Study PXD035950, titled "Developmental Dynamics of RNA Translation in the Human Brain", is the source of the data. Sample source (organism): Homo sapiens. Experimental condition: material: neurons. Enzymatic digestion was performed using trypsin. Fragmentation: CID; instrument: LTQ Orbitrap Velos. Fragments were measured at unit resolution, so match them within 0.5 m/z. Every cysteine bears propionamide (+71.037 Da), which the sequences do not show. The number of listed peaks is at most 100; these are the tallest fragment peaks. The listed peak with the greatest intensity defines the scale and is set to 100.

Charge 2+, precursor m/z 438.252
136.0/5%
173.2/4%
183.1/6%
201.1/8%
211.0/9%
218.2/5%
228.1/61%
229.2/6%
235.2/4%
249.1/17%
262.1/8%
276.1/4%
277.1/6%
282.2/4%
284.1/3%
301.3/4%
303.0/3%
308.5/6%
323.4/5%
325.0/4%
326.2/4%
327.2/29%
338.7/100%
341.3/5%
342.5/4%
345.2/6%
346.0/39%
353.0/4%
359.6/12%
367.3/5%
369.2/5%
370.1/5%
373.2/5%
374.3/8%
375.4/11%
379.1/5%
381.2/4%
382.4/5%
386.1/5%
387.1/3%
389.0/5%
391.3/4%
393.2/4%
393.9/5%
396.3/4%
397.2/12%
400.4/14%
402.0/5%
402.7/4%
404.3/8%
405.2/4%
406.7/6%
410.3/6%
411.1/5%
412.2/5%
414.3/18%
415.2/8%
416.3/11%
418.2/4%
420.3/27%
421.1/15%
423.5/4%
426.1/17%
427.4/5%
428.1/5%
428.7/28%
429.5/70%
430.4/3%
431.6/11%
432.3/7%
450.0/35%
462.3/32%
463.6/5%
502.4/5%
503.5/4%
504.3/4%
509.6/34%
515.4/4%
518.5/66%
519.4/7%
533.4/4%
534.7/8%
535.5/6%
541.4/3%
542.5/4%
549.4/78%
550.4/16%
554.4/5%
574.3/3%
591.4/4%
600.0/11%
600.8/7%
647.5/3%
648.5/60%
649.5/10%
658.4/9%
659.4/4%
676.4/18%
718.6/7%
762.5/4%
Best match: LNVSSISR - 99%
Elemental formula: C36H66N12O13
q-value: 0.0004
Organism: Homo sapiens
Observed mass: 874.489 Da
Cleavage: one end was not made by the enzyme
Order taken from the database: S7-R8
Marked peaks:
549.4 → y5
429.5 → precursor-H2O^2
228.1 → b2
648.5 → y6
462.3 → y4
327.2 → b3
414.3 → b4
550.4 → y5 13C
397.2 → b4-NH3
375.4 → y3
649.5 → y6 13C
262.1 → y2
762.5 → y7
396.3 → b4-H2O